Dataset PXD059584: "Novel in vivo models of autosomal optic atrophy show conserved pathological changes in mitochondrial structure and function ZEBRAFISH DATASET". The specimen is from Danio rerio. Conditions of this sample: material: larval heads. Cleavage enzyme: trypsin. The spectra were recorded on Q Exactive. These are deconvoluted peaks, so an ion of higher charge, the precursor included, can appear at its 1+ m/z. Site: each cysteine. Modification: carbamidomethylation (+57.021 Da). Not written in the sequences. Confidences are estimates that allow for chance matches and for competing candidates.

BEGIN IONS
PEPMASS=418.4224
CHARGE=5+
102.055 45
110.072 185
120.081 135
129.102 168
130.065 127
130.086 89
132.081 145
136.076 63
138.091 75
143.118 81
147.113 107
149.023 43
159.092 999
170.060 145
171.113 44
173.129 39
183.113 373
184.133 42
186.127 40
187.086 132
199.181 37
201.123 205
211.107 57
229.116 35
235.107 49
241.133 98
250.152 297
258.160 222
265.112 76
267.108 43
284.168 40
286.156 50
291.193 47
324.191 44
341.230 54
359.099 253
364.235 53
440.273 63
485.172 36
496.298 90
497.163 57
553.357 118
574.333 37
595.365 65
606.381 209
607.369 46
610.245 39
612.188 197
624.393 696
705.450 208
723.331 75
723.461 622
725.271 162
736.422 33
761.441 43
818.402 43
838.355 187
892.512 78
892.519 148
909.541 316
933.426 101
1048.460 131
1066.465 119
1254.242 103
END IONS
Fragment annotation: 147.11 (y1 +K); 284.17 (y2 +H); 440.27 (y3 +R); 553.36 (y4 +L); 624.39 (y5 +A); 723.46 (y6 +V); 909.54 (y7 +W); 229.12 (b2 +EV); 1066.47 (b9); 129.10 (y1-H2O); 130.09 (y1-NH3); 607.37 (y5-NH3); 892.51 (y7-NH3); 211.11 (b2-H2O); 324.19 (b3-H2O); 574.33 (b5-H2O); 818.40 (b7-H2O); 933.43 (b8-H2O); 1048.46 (b9-H2O); 102.06 (a1); 201.12 (a2); 143.12 (int. VA-CO); 171.11 (int. VA); 258.16 (int. WV-CO); 267.11 (int. HE); 286.16 (int. WV); 341.23 (int. ALR); 364.24 (int. LLH); 497.16 (int. HEDD); 110.07 (immonium H); 159.09 (immonium W)
Putative peptide: EVLLHEDDDLWVALRHK (secure, 99%)
PTMs: none
Formula: C94H146N26O28
Precursor mass error: -2.1 ppm
Explained intensity: 57%
Bonds covered: 9 of 16
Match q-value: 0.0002
Source protein: Syntaxin-binding protein 1 (stxbp1a, A0A0R4IQM9)
Position in protein: 278-294
Order not shown by the fragments: E1-V2, L3-D9